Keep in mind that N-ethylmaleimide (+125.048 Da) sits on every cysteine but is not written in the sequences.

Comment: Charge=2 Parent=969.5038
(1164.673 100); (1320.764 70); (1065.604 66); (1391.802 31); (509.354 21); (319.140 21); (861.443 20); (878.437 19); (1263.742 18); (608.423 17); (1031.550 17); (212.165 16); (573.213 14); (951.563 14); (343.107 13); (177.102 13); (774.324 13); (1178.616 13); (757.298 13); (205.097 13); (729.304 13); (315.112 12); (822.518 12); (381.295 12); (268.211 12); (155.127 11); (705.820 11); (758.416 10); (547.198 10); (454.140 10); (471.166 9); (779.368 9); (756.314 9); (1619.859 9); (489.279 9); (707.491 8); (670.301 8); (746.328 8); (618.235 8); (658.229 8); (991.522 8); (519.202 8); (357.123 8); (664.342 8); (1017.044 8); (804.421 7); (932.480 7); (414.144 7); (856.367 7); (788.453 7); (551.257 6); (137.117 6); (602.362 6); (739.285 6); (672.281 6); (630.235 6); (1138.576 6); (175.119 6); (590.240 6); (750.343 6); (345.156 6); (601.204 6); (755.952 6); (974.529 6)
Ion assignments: 155.127 -> y1; 268.211 -> y2; 381.295 -> y3; 509.354 -> y4; 608.423 -> y5; 707.491 -> y6; 822.518 -> y7; 951.563 -> y8; 1065.604 -> y9; 1164.673 -> y10; 1263.742 -> y11; 1320.764 -> y12; 1391.802 -> y13; 1619.859 -> y14; 205.097 -> b2; 319.140 -> b3; 547.198 -> b4; 618.235 -> b5; 774.324 -> b7; 137.117 -> y1-H2O; 932.480 -> y16-NH3++; 601.204 -> b5-NH3; 658.229 -> b6-NH3; 756.314 -> b7-H2O; 757.298 -> b7-NH3; 856.367 -> b8-NH3; 177.102 -> a2; 519.202 -> a4; 590.240 -> a5; 746.328 -> a7; 315.112 -> int. NC-CO; 343.107 -> int. NC; 357.123 -> int. CAG; 414.144 -> int. NCA; 471.166 -> int. NCAG
Proposed sequence: GFNCAGVVNEDVVQLLK[+8.0142] [99%]
Formula: C79[13C]6H136N20[15N]2O27S | Precursor error: +6.3 ppm | Matched intensity: 69% | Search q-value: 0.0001 | Source protein: Phosphotransferase (Hex-A, Q9W330) | Residues: 245-261 | Neutral mass: 1936.993 Da

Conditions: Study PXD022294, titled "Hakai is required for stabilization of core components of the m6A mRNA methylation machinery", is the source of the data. Biological source: Drosophila melanogaster. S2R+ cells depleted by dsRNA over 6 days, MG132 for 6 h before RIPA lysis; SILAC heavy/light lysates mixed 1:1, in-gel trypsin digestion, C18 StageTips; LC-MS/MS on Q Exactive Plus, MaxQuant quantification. Sample details: strain: S2R+; material: cells; silac mix: Hakai knockdown (heavy) vs lacZ control knockdown (light), forward. The proteins were cleaved with trypsin. Note that the data were acquired on Q Exactive Plus with HCD fragmentation.